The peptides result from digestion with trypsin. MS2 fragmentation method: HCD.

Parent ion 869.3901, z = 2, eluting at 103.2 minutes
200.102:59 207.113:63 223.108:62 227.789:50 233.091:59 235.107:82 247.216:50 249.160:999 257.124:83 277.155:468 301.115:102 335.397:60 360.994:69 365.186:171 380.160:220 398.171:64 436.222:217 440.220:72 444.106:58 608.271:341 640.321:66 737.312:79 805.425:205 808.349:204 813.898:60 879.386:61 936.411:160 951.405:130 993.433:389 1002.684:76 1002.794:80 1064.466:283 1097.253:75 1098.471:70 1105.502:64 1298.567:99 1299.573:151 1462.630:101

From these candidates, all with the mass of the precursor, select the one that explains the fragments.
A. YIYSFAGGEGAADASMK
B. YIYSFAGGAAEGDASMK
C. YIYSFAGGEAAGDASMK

It's B: YIYSFAGGAAEGDASMK.

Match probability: 99%
Peak annotations: GAA internal 200.102 | SF-28 internal 207.113 | SF internal 235.107 | a2 249.160 | AGGA internal 257.124 | b2 277.155 | y3 365.186 | YSF-18 internal 380.160 | YSF internal 398.171 | y4 436.222 | b3 440.220 | y6 608.271 | y7 737.312 | y8 808.349 | y9 879.386 | y10 936.411 | y11 993.433 | y12 1064.466 | y14 1298.567 | y14 isotope 1299.573